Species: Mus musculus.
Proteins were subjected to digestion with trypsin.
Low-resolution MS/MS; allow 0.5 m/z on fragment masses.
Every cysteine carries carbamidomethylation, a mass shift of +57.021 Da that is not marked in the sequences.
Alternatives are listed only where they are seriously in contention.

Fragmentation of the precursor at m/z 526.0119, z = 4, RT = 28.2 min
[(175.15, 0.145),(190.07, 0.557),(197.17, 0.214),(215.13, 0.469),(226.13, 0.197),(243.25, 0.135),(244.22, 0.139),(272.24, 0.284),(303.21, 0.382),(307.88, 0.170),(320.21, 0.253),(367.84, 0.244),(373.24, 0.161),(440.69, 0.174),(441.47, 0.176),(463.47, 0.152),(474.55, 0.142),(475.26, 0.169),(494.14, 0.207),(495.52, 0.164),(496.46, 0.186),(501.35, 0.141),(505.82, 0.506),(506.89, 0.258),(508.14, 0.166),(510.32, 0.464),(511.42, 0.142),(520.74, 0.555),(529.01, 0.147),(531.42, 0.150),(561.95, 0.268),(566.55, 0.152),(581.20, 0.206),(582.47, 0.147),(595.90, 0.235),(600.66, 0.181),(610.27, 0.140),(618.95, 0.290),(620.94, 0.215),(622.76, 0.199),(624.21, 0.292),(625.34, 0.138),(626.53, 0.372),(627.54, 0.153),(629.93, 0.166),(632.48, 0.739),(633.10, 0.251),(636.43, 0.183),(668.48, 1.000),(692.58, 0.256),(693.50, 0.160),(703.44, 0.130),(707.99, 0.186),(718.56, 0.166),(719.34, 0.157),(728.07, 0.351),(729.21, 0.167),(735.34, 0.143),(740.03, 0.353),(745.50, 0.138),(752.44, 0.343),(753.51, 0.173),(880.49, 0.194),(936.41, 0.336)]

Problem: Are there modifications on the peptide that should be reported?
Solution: Yes; acetylation on the N-terminus and oxidation on M1.

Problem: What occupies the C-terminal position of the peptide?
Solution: It is arginine (R).

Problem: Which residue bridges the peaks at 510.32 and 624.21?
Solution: The step is 113.89; asparagine (N) has residue mass 114.04 and matches it.

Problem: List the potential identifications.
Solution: [+42.0106]-M[+15.9949]QSNKAFNLEKQNHTPR
Conf.: 99%

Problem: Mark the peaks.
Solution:
| m/z | ion |
|---|---|
| 175.15 | y1 |
| 190.07 | b1 |
| 272.24 | y2 |
| 373.24 | y3 |
| 510.32 | y4 |
| 511.42 | y4 iso1 |
| 561.95 | y9++ |
| 618.95 | y10++ |
| 624.21 | y5 |
| 625.34 | y5 iso1 |
| 692.58 | y11++ |
| 728.07 | y12++ |
| 752.44 | y6 |
| 753.51 | y6 iso1 |
| 880.49 | y7 |